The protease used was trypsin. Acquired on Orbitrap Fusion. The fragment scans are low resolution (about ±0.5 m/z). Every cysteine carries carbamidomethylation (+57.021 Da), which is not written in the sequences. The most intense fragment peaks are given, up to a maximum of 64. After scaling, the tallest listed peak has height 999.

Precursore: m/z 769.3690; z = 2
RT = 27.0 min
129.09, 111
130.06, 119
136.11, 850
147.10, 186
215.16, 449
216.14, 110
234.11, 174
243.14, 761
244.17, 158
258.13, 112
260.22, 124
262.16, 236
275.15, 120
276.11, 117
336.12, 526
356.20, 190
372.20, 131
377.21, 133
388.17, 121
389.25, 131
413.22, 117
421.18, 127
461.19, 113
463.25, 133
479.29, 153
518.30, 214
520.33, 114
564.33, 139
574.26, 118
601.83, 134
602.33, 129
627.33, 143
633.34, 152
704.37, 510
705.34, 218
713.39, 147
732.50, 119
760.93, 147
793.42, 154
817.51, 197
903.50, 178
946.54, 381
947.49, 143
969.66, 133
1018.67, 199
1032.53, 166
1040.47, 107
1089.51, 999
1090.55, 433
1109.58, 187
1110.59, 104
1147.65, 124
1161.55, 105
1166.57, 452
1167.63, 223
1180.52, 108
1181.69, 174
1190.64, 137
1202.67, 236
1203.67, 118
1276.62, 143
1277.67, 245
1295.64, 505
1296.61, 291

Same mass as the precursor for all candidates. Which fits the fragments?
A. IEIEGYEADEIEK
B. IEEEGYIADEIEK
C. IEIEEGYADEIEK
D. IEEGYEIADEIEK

D. Totals of matched b and y ions: 10 for A, 11 for B, 9 for C and 13 for D.

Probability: 0.99
Fragment matches: [(136.11, "immonium Y"), (243.14, "b2"), (704.37, "y6"), (1295.64, "y11"), (1166.57, "y10"), (215.16, "a2"), (946.54, "y8"), (1296.61, "y11 13C"), (1167.63, "y10 13C"), (705.34, "y6 13C"), (518.30, "y4"), (817.51, "y7"), (1109.58, "y9"), (147.10, "y1"), (633.34, "y5"), (947.49, "y8 13C"), (564.33, "a5"), (372.20, "b3"), (389.25, "y3"), (130.06, "y1-NH3"), (574.26, "b5-H2O"), (258.13, "y2-H2O"), (129.09, "y1-H2O"), (1110.59, "y9 13C")]